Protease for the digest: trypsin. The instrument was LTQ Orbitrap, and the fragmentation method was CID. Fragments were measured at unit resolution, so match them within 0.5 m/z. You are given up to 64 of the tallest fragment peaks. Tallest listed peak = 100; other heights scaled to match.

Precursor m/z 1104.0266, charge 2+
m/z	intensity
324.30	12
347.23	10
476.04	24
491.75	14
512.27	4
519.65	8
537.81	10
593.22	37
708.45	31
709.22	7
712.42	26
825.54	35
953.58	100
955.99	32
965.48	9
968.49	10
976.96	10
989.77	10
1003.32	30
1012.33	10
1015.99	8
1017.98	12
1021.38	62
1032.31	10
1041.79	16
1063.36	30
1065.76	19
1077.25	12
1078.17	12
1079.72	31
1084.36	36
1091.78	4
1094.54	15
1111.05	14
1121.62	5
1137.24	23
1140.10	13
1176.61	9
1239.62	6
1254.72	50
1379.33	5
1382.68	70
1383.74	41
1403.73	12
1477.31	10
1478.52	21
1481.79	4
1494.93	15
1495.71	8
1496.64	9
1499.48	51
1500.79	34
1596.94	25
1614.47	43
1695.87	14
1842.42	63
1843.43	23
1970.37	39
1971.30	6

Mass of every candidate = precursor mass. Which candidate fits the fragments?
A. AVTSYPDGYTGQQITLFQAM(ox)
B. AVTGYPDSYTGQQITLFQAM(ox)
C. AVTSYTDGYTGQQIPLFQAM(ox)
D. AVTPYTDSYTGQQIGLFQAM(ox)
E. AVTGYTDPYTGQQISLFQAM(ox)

Option E, AVTGYTDPYTGQQISLFQAM(ox). The matched b and y ions number 5 for A, 6 for B, 5 for C, 4 for D and 17 for E.

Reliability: 99%
Peaks accounted for: 953.58 -> y8, 1382.68 -> b13, 1499.48 -> y13, 1254.72 -> b12, 1614.47 -> y14, 1383.74 -> b13 iso1, 593.22 -> b6, 825.54 -> y7, 708.45 -> b7, 712.42 -> y6, 1596.94 -> y14-H2O, 1695.87 -> b16, 347.23 -> y3-H2O, 968.49 -> b9, 1239.62 -> y11, 1121.62 -> y10-NH3, 512.27 -> y4, 1481.79 -> y13-H2O